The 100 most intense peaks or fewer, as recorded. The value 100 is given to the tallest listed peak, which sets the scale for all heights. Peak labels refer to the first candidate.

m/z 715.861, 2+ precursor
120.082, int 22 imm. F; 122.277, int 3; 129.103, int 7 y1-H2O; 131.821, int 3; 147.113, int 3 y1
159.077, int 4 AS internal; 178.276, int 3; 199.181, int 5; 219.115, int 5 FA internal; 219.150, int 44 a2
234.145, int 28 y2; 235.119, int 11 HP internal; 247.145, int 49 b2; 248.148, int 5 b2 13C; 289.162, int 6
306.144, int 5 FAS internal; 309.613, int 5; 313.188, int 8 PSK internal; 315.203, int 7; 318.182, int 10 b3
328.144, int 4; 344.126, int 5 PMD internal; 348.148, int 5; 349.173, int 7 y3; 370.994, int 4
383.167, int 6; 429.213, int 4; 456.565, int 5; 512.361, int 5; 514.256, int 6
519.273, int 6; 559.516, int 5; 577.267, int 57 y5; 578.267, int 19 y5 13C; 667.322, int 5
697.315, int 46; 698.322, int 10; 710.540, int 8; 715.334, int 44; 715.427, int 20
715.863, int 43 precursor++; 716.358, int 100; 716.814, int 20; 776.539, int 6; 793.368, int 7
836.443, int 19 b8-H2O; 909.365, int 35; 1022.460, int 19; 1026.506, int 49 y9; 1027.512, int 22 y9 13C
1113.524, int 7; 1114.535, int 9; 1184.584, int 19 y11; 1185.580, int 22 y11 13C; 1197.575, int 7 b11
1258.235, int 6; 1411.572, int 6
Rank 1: VFASPSKHPMDSK
Confidence in the match: 0.99
Mods: none; Molecular formula: C63H99N17O19S; Calculated monoisotopic mass: 1429.7024 Da; Explained intensity: 52%; Bond coverage: 7 of 12; Protein: Uncharacterized protein KIAA0930 (KIAA0930, Q6ICG6); Protein positions: 140-152; Organism: Homo sapiens; Order not shown by the fragments: V1-F2, P5-H8, P9-M10

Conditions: Material from Homo sapiens was analysed. Peptide fragmentation: HCD.